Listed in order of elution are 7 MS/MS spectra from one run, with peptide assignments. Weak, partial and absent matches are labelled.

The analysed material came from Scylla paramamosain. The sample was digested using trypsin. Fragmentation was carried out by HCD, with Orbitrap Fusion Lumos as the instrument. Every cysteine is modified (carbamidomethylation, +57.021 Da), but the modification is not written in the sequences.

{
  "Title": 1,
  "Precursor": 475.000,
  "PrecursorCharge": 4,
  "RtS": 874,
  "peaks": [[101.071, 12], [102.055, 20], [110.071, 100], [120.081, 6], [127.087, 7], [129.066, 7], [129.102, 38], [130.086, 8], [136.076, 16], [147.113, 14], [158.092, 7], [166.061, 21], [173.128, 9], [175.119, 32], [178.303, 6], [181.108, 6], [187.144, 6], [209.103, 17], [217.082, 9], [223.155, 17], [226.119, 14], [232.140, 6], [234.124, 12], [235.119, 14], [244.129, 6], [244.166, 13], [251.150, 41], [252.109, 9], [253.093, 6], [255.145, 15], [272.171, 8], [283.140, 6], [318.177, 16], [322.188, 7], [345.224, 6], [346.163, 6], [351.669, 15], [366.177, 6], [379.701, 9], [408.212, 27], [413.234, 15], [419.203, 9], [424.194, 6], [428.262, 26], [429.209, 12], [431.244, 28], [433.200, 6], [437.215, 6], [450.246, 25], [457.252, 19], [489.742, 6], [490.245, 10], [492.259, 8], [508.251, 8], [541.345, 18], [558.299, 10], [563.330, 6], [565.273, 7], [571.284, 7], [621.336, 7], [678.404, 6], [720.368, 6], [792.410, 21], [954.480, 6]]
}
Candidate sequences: {"HLAQLQAGGTGAPHTPQGR": "98%"}
Modified residues: none | Calculated mass: 1895.9714 Da | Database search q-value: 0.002 | Precursor neutral mass: 1895.971 Da
Assignments:
101.071: Q immonium
110.071: H immonium
158.092: y1-NH3
175.119: y1
223.155: a2
226.119: int(GAP)
232.140: y2
251.150: b2
283.140: int(PQG)
322.188: b3
450.246: b4
457.252: y4
558.299: y5
563.330: b5
792.410: y7
Probably co-isolated: IHDAIAHGYVEDEQGNK (4+), giving y1 147.113, y3 318.177, b3 366.177, b4 437.215, b6 621.336

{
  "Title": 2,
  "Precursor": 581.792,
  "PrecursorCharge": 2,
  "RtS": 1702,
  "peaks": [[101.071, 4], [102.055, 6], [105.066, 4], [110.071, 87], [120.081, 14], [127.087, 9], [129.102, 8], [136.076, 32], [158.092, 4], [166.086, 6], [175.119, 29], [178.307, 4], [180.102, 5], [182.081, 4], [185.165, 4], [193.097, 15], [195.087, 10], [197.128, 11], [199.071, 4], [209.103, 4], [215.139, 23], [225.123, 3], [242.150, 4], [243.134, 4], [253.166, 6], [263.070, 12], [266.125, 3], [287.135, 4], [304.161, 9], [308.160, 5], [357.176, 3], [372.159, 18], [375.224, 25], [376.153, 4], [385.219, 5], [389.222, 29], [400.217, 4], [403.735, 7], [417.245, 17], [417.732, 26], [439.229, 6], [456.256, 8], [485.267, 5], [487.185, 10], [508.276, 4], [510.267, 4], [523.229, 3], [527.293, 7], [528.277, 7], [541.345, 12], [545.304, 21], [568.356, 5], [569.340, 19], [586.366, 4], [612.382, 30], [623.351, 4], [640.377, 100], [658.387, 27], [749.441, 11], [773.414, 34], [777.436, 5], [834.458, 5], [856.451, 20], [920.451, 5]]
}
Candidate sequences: {"ELM[+15.9949]DLQLER": "99%"}
Modified residues: oxidation on M3 | Calculated mass: 1161.5700 Da | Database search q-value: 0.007 | Precursor neutral mass: 1161.569 Da
Assignments:
101.071: Q immonium
102.055: a1
158.092: y1-NH3
175.119: y1
215.139: a2
225.123: b2-H2O
242.150: int(LQ)
243.134: b2
263.070: int(M[+15.9949]D)
287.135: y2-NH3
304.161: y2
357.176: int(DLQ)
372.159: b3-H2O
376.153: int(LM[+15.9949]D)
400.217: y3-NH3
417.245: y3
487.185: b4-H2O
527.293: y4-H2O
528.277: y4-NH3
545.304: y4
640.377: y5-H2O
658.387: y5
773.414: y6
856.451: y7-CH4SO
920.451: y7

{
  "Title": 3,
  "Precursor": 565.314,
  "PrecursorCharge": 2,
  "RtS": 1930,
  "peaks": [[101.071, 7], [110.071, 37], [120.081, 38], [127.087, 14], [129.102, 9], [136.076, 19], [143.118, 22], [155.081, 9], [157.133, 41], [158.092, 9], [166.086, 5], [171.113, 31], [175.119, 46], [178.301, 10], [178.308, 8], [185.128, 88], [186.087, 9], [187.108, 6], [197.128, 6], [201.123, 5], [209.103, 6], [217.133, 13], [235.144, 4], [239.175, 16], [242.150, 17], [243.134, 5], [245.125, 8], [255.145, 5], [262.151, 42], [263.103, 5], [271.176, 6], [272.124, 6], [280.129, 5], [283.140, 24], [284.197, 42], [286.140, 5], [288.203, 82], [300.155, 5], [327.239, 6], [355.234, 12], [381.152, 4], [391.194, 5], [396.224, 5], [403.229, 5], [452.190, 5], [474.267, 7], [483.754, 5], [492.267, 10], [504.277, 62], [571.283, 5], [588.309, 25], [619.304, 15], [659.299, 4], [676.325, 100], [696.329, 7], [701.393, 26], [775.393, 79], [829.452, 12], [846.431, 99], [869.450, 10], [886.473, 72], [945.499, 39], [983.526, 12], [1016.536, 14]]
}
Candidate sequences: {"LAVENSDLLR": "75%", "other": "25%"}
Precursor neutral mass: 1128.613 Da
Assignments:
157.133: a2
158.092: y1-NH3
175.119: y1
185.128: b2
271.176: y2-NH3
284.197: b3
288.203: y2
300.155: int(AVE)
846.431: y7
945.499: y8
1016.536: y9
Probably co-isolated: FPGQLNADLR (2+), giving y3 403.229, y4 474.267, y5 588.309, y6 701.393, y7 829.452, y8 886.473, y9 983.526

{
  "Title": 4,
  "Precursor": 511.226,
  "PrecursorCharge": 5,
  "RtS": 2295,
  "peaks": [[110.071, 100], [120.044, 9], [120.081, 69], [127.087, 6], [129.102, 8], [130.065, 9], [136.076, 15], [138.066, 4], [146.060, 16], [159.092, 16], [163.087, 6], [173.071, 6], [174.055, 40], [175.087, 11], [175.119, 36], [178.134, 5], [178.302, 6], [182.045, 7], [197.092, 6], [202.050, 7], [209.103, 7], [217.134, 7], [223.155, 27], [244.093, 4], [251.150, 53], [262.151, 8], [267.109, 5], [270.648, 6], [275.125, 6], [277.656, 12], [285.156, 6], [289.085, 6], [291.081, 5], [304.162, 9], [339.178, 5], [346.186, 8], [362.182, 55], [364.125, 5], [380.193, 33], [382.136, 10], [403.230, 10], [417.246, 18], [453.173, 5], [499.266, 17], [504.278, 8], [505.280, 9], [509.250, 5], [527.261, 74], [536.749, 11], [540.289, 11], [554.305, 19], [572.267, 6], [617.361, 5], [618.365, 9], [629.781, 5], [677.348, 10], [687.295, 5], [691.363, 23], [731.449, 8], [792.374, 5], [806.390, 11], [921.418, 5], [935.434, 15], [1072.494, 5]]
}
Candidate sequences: no reliable match
Precursor neutral mass: 2551.094 Da

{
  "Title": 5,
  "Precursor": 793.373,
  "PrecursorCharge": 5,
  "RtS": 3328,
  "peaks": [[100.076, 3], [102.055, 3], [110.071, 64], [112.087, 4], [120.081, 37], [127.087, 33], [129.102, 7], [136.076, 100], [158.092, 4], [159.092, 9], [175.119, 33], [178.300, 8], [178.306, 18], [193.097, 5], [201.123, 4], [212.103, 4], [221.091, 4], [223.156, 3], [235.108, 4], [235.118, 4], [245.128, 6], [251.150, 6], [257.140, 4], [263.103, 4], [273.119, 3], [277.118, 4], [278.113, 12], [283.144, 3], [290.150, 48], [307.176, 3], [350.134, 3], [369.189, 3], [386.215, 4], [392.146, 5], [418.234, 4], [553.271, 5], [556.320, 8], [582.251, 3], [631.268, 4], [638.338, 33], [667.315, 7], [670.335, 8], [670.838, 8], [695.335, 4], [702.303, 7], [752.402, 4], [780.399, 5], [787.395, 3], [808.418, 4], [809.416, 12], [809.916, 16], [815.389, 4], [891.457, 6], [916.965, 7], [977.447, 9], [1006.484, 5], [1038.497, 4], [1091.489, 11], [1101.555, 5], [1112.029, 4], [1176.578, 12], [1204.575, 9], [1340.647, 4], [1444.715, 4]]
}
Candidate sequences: unassigned
Precursor neutral mass: 3961.829 Da

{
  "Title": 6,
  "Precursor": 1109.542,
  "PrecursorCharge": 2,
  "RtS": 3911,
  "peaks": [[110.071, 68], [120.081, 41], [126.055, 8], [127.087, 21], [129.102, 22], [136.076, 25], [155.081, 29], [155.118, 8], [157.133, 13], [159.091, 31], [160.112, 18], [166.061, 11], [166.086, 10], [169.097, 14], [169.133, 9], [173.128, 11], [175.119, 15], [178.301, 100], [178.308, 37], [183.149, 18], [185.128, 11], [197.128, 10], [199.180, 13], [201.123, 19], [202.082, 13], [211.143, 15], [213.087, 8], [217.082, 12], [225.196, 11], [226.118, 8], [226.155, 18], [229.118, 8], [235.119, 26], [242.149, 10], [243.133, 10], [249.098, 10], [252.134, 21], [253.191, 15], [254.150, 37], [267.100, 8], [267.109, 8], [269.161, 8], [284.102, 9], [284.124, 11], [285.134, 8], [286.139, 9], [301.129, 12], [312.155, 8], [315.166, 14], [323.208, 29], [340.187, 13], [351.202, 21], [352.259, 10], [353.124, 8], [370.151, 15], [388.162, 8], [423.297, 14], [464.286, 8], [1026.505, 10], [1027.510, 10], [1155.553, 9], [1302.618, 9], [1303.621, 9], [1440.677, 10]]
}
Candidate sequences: unidentified
Precursor neutral mass: 2217.069 Da

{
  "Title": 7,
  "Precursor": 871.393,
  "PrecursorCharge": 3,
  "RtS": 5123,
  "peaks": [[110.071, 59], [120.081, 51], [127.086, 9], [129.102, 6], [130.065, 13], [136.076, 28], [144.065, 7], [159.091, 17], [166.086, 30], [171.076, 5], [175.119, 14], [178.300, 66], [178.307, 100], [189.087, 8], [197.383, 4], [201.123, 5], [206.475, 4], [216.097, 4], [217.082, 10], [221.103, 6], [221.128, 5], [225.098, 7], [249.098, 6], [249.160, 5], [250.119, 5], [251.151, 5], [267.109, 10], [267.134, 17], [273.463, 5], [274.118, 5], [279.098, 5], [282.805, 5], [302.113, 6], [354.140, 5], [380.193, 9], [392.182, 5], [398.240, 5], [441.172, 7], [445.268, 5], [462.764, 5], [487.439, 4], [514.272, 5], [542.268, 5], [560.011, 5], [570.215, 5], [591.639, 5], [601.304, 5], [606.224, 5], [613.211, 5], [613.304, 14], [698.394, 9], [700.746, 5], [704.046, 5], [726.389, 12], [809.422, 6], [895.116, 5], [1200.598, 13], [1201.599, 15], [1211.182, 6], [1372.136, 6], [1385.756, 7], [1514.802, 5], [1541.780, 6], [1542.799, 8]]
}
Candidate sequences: no peptide assigned
Precursor neutral mass: 2611.157 Da